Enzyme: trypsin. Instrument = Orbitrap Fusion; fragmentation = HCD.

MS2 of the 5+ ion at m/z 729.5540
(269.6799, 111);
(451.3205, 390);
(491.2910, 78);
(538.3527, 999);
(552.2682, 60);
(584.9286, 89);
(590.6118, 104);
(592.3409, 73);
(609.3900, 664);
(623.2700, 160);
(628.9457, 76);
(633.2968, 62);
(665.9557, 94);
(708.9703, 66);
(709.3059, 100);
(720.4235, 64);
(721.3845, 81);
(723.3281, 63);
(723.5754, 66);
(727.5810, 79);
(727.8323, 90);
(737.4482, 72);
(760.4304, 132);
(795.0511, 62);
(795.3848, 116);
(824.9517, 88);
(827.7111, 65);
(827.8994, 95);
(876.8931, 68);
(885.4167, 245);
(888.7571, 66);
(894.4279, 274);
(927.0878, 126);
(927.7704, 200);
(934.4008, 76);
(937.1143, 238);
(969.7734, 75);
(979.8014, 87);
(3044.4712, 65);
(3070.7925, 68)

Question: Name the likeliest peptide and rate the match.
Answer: [+304.2071]-WTEGGGHS[+79.9663]REGVDDQESLRPSNQQASK[+304.2071]
P(correct): 98%

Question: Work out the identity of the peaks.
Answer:
451.3205 y1 +K[+304.2071]
538.3527 y2 +S
269.6799 y2^2
609.3900 y3 +A
737.4482 y4 +Q
760.4304 y11^2
824.9517 y12^2 +E
937.1143 y22^3
491.2910 b1 +[+304.2071]-W
592.3409 b2 +T
721.3845 b3 +E
876.8931 b13^2
584.9286 b13^3
934.4008 b14^2 +D
623.2700 b14^3
665.9557 b15^3 +Q
708.9703 b16^3 +E
827.7111 b19^3 +SLR
927.0878 b22^3 +PSN
969.7734 b23^3 +Q
720.4235 y4-NH3
827.8994 b13-H3PO4^2
885.4167 b14-H3PO4^2
709.3059 b16^3 13C

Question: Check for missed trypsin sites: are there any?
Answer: 1, namely after R9.

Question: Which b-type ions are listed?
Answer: b1, b2, b3, b13, b14, b15, b16, b19, b22 and b23.

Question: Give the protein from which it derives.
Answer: Secretogranin-1 (Chgb, P16014), residues 122 to 148.

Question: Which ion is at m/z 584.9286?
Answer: The m/z 584.9286 peak is b13^3, meaning the first 13 residues (WTEGGGHSREGVD), charge 3+.